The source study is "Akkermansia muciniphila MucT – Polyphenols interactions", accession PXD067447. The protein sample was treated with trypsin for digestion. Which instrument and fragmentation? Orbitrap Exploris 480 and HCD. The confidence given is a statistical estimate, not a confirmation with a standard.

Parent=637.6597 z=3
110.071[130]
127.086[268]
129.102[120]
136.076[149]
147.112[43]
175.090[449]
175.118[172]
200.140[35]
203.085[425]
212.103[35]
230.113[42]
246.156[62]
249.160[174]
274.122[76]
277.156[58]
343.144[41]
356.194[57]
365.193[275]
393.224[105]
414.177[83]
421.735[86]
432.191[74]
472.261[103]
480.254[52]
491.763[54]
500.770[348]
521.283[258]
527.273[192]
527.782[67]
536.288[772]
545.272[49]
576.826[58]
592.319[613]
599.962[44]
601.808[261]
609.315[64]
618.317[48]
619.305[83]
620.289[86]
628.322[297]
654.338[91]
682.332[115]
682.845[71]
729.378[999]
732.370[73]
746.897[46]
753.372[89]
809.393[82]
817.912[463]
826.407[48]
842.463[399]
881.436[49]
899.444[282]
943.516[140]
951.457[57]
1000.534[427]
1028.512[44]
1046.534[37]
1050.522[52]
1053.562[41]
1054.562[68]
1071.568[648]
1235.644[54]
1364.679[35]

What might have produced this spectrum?
IYGNVEGKVTSDRCELK (99%)

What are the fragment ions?
147.112: y1 | 951.457: y8 | 1050.522: y9 | 1235.644: y11 | 618.317: y11++ | 1364.679: y12 | 682.845: y12++ | 732.370: y13++ | 817.912: y15++ | 899.444: y16++ | 599.962: y16+++ | 277.156: b2 | 129.102: y1-H2O | 609.315: y11-H2O++ | 809.393: y15-NH3++ | 249.160: a2 | 136.076: immonium Y
Likely also present: AMAGTLHAQFAR (2+), giving 175.118: y1 | 203.085: b2 | 246.156: y2 | 274.122: b3 | 393.224: y3 | 432.191: b5 | 521.283: y4 | 545.272: b6 | 592.319: y5 | 682.332: b7 | 729.378: y6 | 753.372: b8 | 842.463: y7 | 943.516: y8 | 1000.534: y9 | 1071.568: y10